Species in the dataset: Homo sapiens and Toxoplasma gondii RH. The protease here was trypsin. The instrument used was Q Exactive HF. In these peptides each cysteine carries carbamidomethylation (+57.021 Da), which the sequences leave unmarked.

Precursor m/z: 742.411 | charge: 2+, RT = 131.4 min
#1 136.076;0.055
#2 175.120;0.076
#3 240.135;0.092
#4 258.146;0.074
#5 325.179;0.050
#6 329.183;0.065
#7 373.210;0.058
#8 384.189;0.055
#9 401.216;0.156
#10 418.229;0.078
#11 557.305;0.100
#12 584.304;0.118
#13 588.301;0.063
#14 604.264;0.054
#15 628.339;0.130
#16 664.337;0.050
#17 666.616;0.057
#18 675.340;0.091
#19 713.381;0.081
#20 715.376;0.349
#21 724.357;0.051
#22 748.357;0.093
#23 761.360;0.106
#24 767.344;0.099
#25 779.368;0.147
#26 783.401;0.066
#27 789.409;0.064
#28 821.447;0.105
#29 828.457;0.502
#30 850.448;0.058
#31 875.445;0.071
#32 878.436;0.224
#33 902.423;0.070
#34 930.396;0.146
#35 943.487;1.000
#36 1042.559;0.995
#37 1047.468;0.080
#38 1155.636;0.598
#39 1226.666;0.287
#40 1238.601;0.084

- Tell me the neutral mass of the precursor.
  1482.807 Da. Working: subtract the proton mass 1.00728 from the m/z, then multiply by 2.

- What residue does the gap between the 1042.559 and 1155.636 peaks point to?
  A gap of 113.077 fits leucine or isoleucine (L/I), residue mass 113.084.

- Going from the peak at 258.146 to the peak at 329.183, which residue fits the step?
  The two peaks differ by 71.037; this matches alanine (A), residue mass 71.037.

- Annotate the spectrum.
  175.120	y1+
240.135	b3-H2O+
258.146	b3+
329.183	b4+
384.189	y3-NH3+
401.216	y3+
557.305	y5+
628.339	y6+
715.376	y7+
828.457	y8+
943.487	y9+
1042.559	y10+
1155.636	y11+
1226.666	y12+

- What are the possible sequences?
  ASVALVDLSAGVPER
How sure: 99%
Lower-ranked matches: nothing close

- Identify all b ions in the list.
  b3 and b4.

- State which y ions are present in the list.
  y1, y3, y5, y6, y7, y8, y9, y10, y11 and y12.

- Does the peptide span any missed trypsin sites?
  It has none.

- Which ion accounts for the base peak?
  You are looking at y9+ at m/z 943.487, which corresponds to the last 9 residues (DLSAGVPER), charge 1+.